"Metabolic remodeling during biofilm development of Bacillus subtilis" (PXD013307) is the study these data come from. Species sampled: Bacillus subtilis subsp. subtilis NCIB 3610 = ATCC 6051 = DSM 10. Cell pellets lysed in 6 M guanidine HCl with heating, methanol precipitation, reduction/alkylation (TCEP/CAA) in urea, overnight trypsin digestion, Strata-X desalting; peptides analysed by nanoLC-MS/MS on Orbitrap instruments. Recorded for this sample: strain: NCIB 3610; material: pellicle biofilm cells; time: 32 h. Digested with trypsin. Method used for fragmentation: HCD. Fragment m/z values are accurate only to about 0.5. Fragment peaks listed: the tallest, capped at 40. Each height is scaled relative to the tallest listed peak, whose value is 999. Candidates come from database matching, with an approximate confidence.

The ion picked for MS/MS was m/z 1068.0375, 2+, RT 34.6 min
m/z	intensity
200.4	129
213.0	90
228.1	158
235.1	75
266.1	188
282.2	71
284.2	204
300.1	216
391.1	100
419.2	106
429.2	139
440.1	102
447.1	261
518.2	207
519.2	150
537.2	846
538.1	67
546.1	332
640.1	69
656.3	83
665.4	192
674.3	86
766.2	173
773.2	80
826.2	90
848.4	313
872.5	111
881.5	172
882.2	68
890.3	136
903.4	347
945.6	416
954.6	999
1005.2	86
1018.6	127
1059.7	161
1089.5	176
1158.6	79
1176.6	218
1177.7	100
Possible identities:
- NIPDSFVWSADHTKPGVHK (secure)
Precursor error: +0.4 ppm; Share of listed intensity explained: 62%; Organism: Bacillus subtilis; Residues whose order the peaks leave open: N1-I2, P3-F6, H12-T13, P15-V17, H18-K19
Peak labels: 954.6: y17²⁺, 537.2: y5, 945.6: y17-H2O²⁺, 903.4: y8, 848.4: y15²⁺ or b15²⁺, 1176.6: y11, 284.2: y2, 665.4: y6, 266.1: y2-H2O, 1089.5: y10, 228.1: b2, 1018.6: y9, 440.1: b4 or y4, 1177.7: y11+i, 674.3: b6, 656.3: b6-H2O, 773.2: b7, 1158.6: y11-H2O, 538.1: y5+i